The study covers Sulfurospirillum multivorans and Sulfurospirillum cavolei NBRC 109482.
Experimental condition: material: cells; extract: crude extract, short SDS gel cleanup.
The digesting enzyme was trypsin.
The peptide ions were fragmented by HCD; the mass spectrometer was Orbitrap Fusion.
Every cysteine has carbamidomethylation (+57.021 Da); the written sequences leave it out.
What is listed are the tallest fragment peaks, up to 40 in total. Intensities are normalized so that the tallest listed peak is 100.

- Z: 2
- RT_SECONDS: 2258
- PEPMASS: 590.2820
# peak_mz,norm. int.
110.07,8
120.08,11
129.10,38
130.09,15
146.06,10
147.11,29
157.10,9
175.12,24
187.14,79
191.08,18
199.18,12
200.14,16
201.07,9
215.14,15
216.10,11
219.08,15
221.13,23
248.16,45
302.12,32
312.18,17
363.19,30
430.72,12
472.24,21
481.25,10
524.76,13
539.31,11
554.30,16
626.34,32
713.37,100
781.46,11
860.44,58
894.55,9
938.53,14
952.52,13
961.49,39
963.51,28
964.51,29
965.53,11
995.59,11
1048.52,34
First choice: MSTFSSNIHR
Est. probability: 0.99
Molecular formula: C49H78N16O16S; Monoisotopic mass: 1178.5502 Da; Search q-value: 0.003; Organism: Sulfurospirillum multivorans; Observed mass: 1178.549 Da; Termini: one end was not made by the enzyme; Residues the ladder does not order: N7-I8
Ions assigned: 175.12 [y1+], 312.18 [y2+], 539.31 [y4+], 626.34 [y5+], 713.37 [y6+], 860.44 [y7+], 430.72 [y7++], 961.49 [y8+], 481.25 [y8++], 1048.52 [y9+], 524.76 [y9++], 219.08 [b2+], 472.24 [y8-H2O++], 201.07 [b2-H2O+], 302.12 [b3-H2O+], 191.08 [a2+], 110.07 [immonium H], 120.08 [immonium F]